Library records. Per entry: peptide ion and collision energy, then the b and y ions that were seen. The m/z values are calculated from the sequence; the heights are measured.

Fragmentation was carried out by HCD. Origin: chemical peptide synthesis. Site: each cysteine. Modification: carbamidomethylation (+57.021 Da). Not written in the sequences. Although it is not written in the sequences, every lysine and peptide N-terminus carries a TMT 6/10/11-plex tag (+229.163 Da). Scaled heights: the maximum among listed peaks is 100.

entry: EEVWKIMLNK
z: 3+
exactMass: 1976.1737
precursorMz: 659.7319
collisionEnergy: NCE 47
Mz: [359.2128, 376.2757, 488.2554, 490.3187, 565.8342, 587.3238, 602.8962, 603.4027, 622.3762, 687.8964, 695.9359, 734.4432, 744.4385, 773.4031, 847.5273, 1130.6610]
RelativeIntensity: [40, 30, 100, 28, 27, 59, 2, 24, 13, 5, 1, 28, 5, 27, 16, 4]
label: ["b1+", "y1+", "b2+", "y2+", "b5++", "b3+", "y6++", "y3+", "b6++", "b7++", "y7++", "y4+", "b8++", "b4+", "y5+", "b5+"]

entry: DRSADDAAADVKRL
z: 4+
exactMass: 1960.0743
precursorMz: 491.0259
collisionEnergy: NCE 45
Mz: [251.1528, 288.2030, 294.6688, 330.1873, 345.1971, 372.7683, 387.7008, 430.2818, 445.2143, 465.8003, 480.7328, 501.3189, 516.2514, 536.8375, 551.7700, 558.6335, 594.3509, 609.2834, 651.8644, 658.8176, 774.3943, 889.4213, 960.4584, 1031.4955, 1217.5596]
RelativeIntensity: [20, 3, 5, 2, 13, 31, 43, 2, 100, 8, 28, 10, 28, 14, 10, 3, 7, 38, 5, 3, 2, 6, 2, 3, 4]
label: ["b2++", "y2+", "b3++", "b4++", "b1+", "y4++", "b5++", "y5++", "b6++", "y6++", "b7++", "y7++", "b8++", "y8++", "b9++", "b12+++", "y9++", "b10++", "y10++", "b11++", "b5+", "b6+", "b7+", "b8+", "b10+"]

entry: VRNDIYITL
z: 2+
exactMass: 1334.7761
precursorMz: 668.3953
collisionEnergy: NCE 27
Mz: [132.1019, 233.1496, 346.2336, 357.7084, 414.2505, 495.7821, 552.3242, 602.8480, 622.3810, 714.4096, 827.4937, 990.5570, 1103.6411]
RelativeIntensity: [3, 41, 3, 27, 8, 35, 99, 100, 2, 6, 5, 12, 26]
label: ["y1+", "y2+", "y3+", "b4++", "b5++", "b6++", "b7++", "b8++", "y5+", "b4+", "b5+", "b6+", "b7+"]